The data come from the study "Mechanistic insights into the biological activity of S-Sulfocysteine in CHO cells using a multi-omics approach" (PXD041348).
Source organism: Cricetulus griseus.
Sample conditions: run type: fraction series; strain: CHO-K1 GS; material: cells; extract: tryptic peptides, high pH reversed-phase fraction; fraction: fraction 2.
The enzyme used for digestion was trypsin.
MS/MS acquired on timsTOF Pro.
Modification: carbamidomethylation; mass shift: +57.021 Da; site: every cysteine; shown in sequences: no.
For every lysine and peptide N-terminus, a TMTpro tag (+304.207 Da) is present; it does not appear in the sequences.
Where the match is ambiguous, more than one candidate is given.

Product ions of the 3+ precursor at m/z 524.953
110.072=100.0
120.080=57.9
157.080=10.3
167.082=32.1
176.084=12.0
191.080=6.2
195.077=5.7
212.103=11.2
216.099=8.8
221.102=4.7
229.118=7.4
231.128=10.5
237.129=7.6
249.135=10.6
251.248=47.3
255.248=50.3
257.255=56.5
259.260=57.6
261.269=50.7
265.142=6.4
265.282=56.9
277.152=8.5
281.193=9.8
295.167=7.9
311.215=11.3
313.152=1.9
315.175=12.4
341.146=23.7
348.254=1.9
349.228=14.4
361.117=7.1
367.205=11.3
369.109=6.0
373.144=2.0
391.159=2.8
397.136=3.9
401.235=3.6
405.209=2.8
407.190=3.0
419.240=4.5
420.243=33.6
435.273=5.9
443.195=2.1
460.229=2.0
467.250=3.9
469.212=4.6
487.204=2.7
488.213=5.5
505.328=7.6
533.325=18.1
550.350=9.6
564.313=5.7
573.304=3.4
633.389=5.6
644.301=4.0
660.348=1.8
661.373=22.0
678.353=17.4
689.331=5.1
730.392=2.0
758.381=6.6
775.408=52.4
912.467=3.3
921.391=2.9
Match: DLQHPNEFIR (confident)
Mods: only the fixed ones
Chemical formula: C64[13C]7H110N18[15N]2O20
Matched intensity: 38%
Cleavages seen: 7 of 9
Observed mass: 1571.837 Da
Peak labels: 110.072 [imm(H)], 120.080 [imm(F)], 775.408 [y6], 420.243 [b1], 341.146 [int PNE], 661.373 [b3], 533.325 [b2], 678.353 [y5], 505.328 [a2], 758.381 [y6-NH3], 435.273 [y3], 564.313 [y4], 633.389 [a3], 488.213 [int PNEF], 912.467 [y7], 391.159 [int NEF], 660.348 [y5-H2O]